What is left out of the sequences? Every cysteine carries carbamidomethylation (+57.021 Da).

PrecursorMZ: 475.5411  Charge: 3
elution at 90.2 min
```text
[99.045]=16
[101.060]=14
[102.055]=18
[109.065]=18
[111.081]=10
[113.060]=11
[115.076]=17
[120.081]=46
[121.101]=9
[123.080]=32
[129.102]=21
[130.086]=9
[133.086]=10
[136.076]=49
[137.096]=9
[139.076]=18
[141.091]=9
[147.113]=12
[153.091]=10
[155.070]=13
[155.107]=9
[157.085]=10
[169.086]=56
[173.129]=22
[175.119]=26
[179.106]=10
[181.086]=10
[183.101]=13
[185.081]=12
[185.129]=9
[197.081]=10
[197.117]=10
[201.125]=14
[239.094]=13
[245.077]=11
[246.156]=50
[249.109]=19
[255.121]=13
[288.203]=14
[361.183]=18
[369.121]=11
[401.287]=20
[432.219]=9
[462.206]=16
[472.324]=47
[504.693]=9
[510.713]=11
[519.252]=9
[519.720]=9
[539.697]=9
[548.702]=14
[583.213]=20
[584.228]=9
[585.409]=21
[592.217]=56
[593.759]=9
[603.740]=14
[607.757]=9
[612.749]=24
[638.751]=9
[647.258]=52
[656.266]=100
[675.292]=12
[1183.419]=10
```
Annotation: y1 +K = 147.113, y4 +MFE(ca) = 592.217, y7 2+ +AFL = 462.206, y8 2+ +D = 519.720, y9 2+ +E = 584.228, y10 2+ +G = 612.749, y11 2+ +S = 656.266, b2 +LS = 201.125, y1-H2O = 129.102, y1-NH3 = 130.086, y8-H2O 2+ = 510.713, y10-H2O 2+ = 603.740, y11-H2O 2+ = 647.258, a2 = 173.129, E immonium = 102.055, F immonium = 120.081
Proposed peptide: LSGEDAFLMFEK, carrying a calcium ion in place of two protons (+37.947 Da) at an undetermined site [0.90]
From protein: Elongation factor 2 (GL50803_0017570, A8BU59) | Position in protein: 204-215 | Taxon: Giardia intestinalis | Neutral mass: 1423.601 Da

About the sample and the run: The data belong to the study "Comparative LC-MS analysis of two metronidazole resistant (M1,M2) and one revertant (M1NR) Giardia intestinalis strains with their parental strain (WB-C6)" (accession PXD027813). Source species: Giardia lamblia ATCC 50803. Sample details: material: trophozoite cells; medium: TYI-S-33; strain: WB-C6; genotype: parental, metronidazole sensitive. Proteins were subjected to digestion with trypsin. The instrument was Q Exactive Plus, and the fragmentation method was HCD.